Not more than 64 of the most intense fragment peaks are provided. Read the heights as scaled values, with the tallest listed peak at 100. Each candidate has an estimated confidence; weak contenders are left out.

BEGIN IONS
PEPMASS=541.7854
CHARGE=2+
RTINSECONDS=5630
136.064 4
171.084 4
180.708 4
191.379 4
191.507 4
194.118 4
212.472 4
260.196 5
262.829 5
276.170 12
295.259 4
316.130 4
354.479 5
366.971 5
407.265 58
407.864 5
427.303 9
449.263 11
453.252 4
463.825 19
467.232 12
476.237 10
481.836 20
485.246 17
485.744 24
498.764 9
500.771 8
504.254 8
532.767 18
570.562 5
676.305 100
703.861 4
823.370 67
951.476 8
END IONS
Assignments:
- y2 +KL, 260.196
- y3 +F, 407.265
- b4, 504.254
- b6 +GD, 676.305
- b7 +F, 823.370
- b8 +K, 951.476
- b8^2, 476.237
- b8-H2O^2, 467.232
- internal FK, 276.170
Peptide call: ARFEGDFKL
Confidence: good, 95%
Mods: none | Matched intensity: 58% | Bonds covered: 4 of 8 | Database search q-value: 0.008 | Protein: Carbohydrate sulfotransferase 10 (CHST10, O43529) | Residues: 337-345 | Protein's organism: Homo sapiens | Precursor neutral mass: 1081.556 Da | Residues the ladder does not order: A1-E4, G5-D6

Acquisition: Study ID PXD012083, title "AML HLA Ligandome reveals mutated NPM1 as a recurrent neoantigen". Origin (species): Homo sapiens. Recorded for this sample: material: peripheral blood mononuclear cells; clinical group: acute myeloid leukemia; extract: HLA-bound peptides (immunoprecipitation). Protease digestion: not performed. Fragmentation | CID.